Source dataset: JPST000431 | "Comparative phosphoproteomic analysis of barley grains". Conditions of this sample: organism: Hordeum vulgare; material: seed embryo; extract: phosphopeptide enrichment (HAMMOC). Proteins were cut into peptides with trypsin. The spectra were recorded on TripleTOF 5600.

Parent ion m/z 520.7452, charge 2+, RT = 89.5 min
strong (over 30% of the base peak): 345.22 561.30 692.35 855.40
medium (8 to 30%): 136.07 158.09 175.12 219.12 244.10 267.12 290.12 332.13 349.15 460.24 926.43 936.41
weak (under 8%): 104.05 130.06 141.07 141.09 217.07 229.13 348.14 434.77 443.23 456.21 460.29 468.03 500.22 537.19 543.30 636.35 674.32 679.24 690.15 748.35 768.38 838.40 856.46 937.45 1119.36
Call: NAYMTDVAR
Confidence in the match: very high
Elemental formula: C43H69N13O15S
Theoretical neutral mass: 1039.4757 Da
Matched intensity: 75%
Backbone bonds with an ion: 7 of 8
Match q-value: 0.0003
Neutral mass: 1039.476 Da
Order not fixed by the main ion series: V7-A8
Assignments: 175.12 is y1, 345.22 is y3, 460.24 is y4, 561.30 is y5, 692.35 is y6, 855.40 is y7, 926.43 is y8, 349.15 is b3, 229.13 is y2-NH3, 443.23 is y4-NH3, 332.13 is b3-NH3, 679.24 is b6-NH3, 158.09 is a2, 104.05 is immonium M, 136.07 is immonium Y